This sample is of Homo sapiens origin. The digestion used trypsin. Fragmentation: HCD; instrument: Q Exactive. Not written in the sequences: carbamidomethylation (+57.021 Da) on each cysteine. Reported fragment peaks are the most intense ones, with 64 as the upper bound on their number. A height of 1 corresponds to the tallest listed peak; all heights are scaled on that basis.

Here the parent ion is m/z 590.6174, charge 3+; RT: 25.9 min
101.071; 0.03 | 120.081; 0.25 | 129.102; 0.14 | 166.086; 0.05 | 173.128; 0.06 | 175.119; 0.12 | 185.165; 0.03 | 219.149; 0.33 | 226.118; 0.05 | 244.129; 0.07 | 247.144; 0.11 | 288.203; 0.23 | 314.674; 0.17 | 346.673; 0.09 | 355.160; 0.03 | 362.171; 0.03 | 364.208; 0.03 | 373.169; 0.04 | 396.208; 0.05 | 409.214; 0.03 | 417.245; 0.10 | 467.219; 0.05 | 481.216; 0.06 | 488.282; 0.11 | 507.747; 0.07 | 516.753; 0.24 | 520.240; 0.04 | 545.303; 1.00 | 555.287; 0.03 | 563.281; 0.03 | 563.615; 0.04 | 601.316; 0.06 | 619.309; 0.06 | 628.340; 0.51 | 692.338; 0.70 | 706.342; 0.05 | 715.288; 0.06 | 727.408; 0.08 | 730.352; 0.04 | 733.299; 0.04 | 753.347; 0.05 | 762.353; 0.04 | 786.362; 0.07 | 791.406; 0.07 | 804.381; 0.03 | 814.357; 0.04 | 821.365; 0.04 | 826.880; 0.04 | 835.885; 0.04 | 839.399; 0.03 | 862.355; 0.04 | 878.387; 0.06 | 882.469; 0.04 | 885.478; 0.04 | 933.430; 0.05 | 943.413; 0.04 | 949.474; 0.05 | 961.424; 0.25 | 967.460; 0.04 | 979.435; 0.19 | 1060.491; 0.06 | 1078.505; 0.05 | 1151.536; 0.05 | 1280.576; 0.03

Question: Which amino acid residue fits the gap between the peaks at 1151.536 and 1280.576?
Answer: They sit 129.040 apart, and that matches glutamate (E) (residue mass 129.043).

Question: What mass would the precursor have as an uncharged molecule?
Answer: 1768.830 Da [(m/z − 1.00728) × 3].

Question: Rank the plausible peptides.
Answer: {"VFDKESN[+0.9840]GTVM[+15.9949]GAELR": "very high, 99%"}

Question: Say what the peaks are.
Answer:
* 175.119 = y1
* 288.203 = y2
* 417.245 = y3
* 488.282 = y4
* 545.303 = y5
* 692.338 = y6
* 346.673 = y6 2+
* 791.406 = y7
* 396.208 = y7 2+
* 949.474 = y9
* 1151.536 = y11
* 1280.576 = y12
* 762.353 = y14 2+
* 835.885 = y15 2+
* 247.144 = b2
* 362.171 = b3
* 619.309 = b5
* 706.342 = b6
* 821.365 = b7
* 878.387 = b8
* 979.435 = b9
* 1078.505 = b10
* 628.340 = y6-CH4SO
* 314.674 = y6-CH4SO 2+
* 727.408 = y7-CH4SO
* 364.208 = y7-CH4SO 2+
* 885.478 = y9-CH4SO
* 730.352 = y14-CH4SO 2+
* 753.347 = y14-H2O 2+
* 826.880 = y15-H2O 2+
* 961.424 = b9-H2O
* 481.216 = b9-H2O 2+
* 1060.491 = b10-H2O
* 219.149 = a2
* 244.129 = int. DK
* 355.160 = int. DKE-H2O
* 373.169 = int. DKE
* 520.240 = int. FDKE
* 120.081 = imm(F)